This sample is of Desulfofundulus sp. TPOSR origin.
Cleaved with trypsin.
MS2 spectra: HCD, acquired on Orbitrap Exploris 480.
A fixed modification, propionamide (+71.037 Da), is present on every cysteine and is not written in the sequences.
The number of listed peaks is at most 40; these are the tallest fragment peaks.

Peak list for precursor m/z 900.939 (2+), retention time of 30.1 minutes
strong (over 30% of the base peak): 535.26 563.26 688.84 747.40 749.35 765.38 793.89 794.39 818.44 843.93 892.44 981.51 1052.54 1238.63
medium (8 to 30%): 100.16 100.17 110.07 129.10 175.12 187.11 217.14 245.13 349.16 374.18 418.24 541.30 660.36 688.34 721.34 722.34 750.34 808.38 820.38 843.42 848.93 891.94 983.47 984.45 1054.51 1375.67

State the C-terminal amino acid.
That is arginine (R).

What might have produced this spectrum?
DVGPGHWAYASIETAAR
Confidence in the match: 99%

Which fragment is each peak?
110.07 Imm-H; 175.12 y(1); 187.11 a(2); 349.16 internal GPGH; 418.24 y(4); 535.26 a(6); 563.26 b(6); 660.36 y(6); 688.34 y(12)^2; 688.84 y(12)^2 13C; 721.34 a(7); 747.40 y(7); 749.35 b(7); 765.38 y(14)^2; 793.89 y(15)^2; 794.39 y(15)^2 13C; 818.44 y(8); 820.38 b(8); 843.42 y(16)^2; 843.93 y(16)^2 13C; 891.94 precursor-H2O^2; 892.44 precursor-NH3^2; 981.51 y(9); 1052.54 y(10); 1238.63 y(11); 1375.67 y(12)

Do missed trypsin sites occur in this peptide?
The peptide contains none.

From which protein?
FecR family protein (SAMN02745219_00178, A0A1M6AKB5, Desulfofundulus thermosubterraneus), residues 111 to 127.

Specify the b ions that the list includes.
b6, b7 and b8.

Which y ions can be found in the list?
y1, y4, y6, y7, y8, y9, y10, y11, y12, y14, y15 and y16.